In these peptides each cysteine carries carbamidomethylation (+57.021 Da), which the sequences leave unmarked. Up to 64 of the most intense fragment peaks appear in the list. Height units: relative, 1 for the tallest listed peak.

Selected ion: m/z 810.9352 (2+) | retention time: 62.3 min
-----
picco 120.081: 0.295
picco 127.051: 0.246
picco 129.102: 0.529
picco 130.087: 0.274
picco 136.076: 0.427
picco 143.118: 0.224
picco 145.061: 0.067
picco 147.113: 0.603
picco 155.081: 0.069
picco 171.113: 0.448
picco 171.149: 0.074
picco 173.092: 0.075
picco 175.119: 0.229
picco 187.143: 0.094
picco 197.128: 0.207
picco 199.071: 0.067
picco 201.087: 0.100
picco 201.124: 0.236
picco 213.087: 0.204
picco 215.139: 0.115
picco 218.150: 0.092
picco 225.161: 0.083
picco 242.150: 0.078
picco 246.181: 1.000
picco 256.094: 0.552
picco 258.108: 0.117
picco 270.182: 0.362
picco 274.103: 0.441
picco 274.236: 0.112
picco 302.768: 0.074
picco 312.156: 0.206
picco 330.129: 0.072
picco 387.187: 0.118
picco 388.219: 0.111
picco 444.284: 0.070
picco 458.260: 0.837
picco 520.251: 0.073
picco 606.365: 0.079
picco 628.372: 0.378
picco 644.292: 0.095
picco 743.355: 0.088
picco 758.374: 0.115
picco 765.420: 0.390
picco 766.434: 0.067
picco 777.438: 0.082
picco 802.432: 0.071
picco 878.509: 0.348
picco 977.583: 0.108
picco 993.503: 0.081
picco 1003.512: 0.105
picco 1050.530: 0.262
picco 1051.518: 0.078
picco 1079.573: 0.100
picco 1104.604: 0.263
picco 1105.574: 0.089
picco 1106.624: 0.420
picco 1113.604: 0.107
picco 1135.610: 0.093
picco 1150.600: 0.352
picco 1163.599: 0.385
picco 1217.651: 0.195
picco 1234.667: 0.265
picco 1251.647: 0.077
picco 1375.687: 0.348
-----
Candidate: GSEIQEVLHGLPDVK [0.99]
Modified residues: none
Formula: C71H117N19O24
Mass error: +2.4 ppm
Taxon: Drosophila melanogaster
Order taken from the database: G1-S2, P12-D13
Assigned peaks: 127.051 = b2-H2O; 129.102 = y1-H2O; 130.087 = y1-NH3; 143.118 = internal GL-CO; 145.061 = b2; 147.113 = y1; 171.113 = internal GL; 213.087 = internal PD; 242.150 = internal IQ; 246.181 = y2; 256.094 = b3-H2O; 258.108 = internal QE; 274.103 = b3; 312.156 = internal PDV; 387.187 = b4; 458.260 = y4; 628.372 = y6; 644.292 = b6; 743.355 = b7; 765.420 = y7; 802.432 = precursor-NH3++; 878.509 = y8; 977.583 = y9; 993.503 = b9; 1050.530 = b10; 1106.624 = y10; 1135.610 = a11; 1163.599 = b11; 1217.651 = y11-NH3; 1234.667 = y11; 1375.687 = b13

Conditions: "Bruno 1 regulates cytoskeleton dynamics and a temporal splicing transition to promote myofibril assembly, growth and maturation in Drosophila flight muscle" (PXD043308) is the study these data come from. Sampled organism(s): Drosophila melanogaster. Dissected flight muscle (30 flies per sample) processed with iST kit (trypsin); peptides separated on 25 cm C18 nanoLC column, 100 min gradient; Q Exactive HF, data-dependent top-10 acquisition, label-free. Sample details: material: flight muscle. enzyme=trypsin. Precursors were fragmented using HCD; instrument: Q Exactive HF.